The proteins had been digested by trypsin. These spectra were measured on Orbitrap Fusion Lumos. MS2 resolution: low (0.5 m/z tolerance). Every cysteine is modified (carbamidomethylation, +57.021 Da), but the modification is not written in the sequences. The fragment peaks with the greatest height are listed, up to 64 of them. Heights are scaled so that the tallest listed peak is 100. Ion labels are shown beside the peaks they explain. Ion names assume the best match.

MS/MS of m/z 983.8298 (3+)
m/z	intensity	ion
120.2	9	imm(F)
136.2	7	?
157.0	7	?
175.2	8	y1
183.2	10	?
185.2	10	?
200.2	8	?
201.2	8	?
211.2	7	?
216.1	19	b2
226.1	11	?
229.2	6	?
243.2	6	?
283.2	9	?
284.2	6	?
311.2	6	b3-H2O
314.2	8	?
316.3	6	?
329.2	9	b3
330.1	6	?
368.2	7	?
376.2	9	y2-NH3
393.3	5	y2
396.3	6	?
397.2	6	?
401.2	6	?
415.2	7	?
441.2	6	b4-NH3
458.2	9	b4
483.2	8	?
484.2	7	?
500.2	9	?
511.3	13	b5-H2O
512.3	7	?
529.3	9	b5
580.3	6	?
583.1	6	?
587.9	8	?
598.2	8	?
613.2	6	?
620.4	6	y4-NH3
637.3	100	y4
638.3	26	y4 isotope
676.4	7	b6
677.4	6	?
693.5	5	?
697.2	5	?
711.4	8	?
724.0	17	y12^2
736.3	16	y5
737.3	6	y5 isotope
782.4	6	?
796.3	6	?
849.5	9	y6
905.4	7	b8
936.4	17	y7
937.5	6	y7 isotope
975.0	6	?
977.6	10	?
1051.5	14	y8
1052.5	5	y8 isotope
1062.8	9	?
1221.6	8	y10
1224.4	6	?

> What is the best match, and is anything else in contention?
SQLEAFQTAAQQISPQGLDSLVPFW[Dioxidation]R (90%)

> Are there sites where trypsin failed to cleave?
There are none.

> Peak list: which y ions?
y1, y2, y4, y5, y6, y7, y8, y10 and y12.

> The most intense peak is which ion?
The ion y4 gives the peak at m/z 637.3; it corresponds to the last 4 residues (PFWR), charge 1+.